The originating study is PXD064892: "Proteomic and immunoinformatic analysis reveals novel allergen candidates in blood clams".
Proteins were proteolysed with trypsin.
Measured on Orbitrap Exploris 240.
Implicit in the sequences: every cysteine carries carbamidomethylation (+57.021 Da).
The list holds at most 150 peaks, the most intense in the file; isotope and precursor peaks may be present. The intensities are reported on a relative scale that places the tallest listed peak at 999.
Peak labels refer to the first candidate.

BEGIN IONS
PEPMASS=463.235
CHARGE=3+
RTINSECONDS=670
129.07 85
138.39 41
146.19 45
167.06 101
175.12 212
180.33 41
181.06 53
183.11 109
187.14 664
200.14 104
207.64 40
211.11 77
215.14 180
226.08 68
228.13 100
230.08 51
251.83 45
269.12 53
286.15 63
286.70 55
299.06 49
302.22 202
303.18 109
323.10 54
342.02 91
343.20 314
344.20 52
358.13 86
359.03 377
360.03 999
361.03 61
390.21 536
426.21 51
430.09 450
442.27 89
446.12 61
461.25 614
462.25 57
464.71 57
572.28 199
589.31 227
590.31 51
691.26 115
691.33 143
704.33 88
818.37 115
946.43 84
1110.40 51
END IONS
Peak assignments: y1 +R at 175.12, y2 +Q at 303.18, y3 +S at 390.21, y4 +A at 461.25, y5 +Q at 589.31, y6 +D at 704.33, y7 +N at 818.37, y8 +Q at 946.43, b2 +TL at 215.14, b3 +Q at 343.20, b4 +V at 442.27, y2-NH3 at 286.15, y5-NH3 at 572.28, a2 at 187.14, internal QV-CO at 200.14, internal QV at 228.13, internal ND at 230.08, internal QND at 358.13, b3 isotope at 344.20, y4 isotope at 462.25, y5 isotope at 590.31
Rank 1: TLQVQNDQASQR - firm, 99%
Modifications: none
Calculated monoisotopic mass: 1386.6852 Da
Explained intensity: 53%
Cleavages seen: 10 of 11
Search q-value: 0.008